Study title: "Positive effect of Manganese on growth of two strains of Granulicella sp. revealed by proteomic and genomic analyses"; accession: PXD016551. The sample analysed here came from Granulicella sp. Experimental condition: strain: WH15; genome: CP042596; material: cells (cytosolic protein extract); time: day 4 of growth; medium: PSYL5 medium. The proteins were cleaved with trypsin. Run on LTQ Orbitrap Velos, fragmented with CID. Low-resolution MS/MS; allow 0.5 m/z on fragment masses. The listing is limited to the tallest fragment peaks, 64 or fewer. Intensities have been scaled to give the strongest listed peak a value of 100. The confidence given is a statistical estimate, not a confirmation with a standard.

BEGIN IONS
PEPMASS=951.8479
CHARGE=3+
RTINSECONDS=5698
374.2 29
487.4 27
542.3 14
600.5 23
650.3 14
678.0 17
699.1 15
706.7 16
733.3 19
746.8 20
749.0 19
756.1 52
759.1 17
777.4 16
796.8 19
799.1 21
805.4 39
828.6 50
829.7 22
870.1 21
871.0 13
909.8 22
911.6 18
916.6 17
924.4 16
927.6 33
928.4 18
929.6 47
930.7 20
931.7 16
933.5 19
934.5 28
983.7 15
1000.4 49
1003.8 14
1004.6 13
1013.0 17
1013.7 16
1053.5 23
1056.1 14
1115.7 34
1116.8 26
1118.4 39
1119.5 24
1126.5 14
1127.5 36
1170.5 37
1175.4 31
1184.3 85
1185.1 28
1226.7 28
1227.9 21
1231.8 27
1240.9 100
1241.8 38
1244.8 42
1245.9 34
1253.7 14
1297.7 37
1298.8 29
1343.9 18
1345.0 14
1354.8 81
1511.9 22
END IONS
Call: IEGVLHEFQSITGVVEDATDIILNLK - 99%
Modified residues: none; Monoisotopic mass: 2852.5171 Da; Error: +1.7 ppm; Share of listed intensity explained: 64%; Cleavages seen: 14 of 25; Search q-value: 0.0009; Measured neutral mass: 2852.522 Da; Order not shown by the fragments: I1-Q9, S10-I11, D20-I21, L25-K26
Interpreted peaks: {"374.2": "y3", "487.4": "y4", "600.5": "y5", "678.0": "b12++", "706.7": "b13++", "756.1": "b14++", "805.4": "b15++", "828.6": "y7", "829.7": "y7 isotope", "870.1": "b16++", "911.6": "y8-H2O", "927.6": "b17++", "929.6": "y8", "930.7": "y8 isotope", "1000.4": "y9", "1013.7": "b19++", "1053.5": "b9", "1115.7": "y10", "1116.8": "y10 isotope", "1127.5": "b21++", "1175.4": "b22-H2O++", "1184.3": "b22++", "1226.7": "y11-H2O", "1227.9": "y11-H2O isotope", "1231.8": "b23-H2O++", "1240.9": "b23++", "1244.8": "y11", "1245.9": "y11 isotope", "1253.7": "b11", "1297.7": "b24++", "1343.9": "y12", "1345.0": "y12 isotope", "1354.8": "b12"}